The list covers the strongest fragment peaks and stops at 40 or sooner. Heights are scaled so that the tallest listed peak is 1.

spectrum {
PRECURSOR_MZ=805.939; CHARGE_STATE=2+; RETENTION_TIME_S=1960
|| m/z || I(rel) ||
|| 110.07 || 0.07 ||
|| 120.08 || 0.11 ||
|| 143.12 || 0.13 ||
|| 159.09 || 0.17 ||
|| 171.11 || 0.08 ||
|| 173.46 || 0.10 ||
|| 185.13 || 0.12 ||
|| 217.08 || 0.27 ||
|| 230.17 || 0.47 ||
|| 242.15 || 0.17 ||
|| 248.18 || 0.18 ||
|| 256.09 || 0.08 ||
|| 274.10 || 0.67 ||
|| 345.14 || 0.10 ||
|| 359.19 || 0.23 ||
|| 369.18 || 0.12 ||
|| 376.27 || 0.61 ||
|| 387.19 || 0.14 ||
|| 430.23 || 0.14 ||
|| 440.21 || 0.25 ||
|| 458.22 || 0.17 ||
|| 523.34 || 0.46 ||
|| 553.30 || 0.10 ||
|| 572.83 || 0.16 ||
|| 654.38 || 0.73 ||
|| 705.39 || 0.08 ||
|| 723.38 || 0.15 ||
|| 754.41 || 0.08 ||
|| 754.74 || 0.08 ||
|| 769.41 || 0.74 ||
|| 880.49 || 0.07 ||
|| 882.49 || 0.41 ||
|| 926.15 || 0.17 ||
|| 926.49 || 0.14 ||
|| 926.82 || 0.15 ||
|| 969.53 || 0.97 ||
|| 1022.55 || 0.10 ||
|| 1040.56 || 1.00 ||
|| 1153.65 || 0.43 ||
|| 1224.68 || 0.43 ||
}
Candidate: SEGIALASLDMFK(+229.16) - 99%
Mods: a TMT 6/10/11-plex tag on K13
Calculated monoisotopic mass: 1609.8588 Da
Intensity explained: 84%
Bond coverage: 11 of 12
Source protein: Uracil catabolism protein (CTHT_0027580, G0S764)
Residues: 217-229
Precursor neutral mass: 1609.863 Da
Fragment ions: [(376.27, "y1"), (523.34, "y2"), (654.38, "y3"), (769.41, "y4"), (882.49, "y5"), (969.53, "y6"), (1040.56, "y7"), (1153.65, "y8"), (1224.68, "y9"), (217.08, "b2"), (274.10, "b3"), (387.19, "b4"), (458.22, "b5"), (1022.55, "y7-H2O"), (256.09, "b3-H2O"), (369.18, "b4-H2O"), (440.21, "b5-H2O"), (553.30, "b6-H2O"), (359.19, "a4"), (430.23, "a5"), (143.12, "int(GI-CO)"), (171.11, "int(GI)"), (185.13, "int(IA)"), (242.15, "int(GIA)"), (120.08, "F immonium"), (230.17, "intact tag")]

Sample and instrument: The sample material stems from Thermochaetoides thermophila. Experimental condition: strain: CGMCC 3.17990; material: mycelium; medium: CCM medium; time: 3 days growth; temperature: 30, 50 and 55 °C mixed in one TMT set; fraction: 18. Proteins were subjected to digestion with trypsin. The peptide ions were fragmented by HCD; the mass spectrometer was Q Exactive Plus.